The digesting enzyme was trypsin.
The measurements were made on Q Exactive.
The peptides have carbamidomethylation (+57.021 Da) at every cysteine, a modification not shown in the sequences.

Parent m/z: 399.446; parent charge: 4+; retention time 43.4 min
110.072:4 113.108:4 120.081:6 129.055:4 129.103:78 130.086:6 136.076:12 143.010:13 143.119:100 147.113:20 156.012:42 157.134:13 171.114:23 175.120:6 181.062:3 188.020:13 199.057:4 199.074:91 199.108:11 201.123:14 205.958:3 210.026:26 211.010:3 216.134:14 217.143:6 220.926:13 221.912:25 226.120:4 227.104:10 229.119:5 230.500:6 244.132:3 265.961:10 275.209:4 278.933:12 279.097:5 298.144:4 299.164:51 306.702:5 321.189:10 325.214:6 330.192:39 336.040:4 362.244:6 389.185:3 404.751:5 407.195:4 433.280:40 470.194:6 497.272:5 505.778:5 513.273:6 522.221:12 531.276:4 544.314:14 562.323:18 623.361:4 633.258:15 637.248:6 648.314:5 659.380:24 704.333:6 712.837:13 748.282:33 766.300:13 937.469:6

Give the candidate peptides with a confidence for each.
1. AVEDDKYDPEASKK: 0.99

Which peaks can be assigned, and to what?
129.103 is y1-H2O | 130.086 is y1-NH3 | 136.076 is imm. Y | 143.119 is a2 | 147.113 is y1 | 171.114 is b2 | 217.143 is y4^2 | 275.209 is y2 | 298.144 is internal PEA | 321.189 is y6-H2O^2 | 330.192 is y6^2 | 362.244 is y3 | 407.195 is internal DKY | 433.280 is y4 | 513.273 is internal PEASK | 522.221 is internal DDKY | 544.314 is y5-H2O | 562.323 is y5 | 648.314 is y11^2 | 659.380 is y6 | 712.837 is y12^2 | 937.469 is y8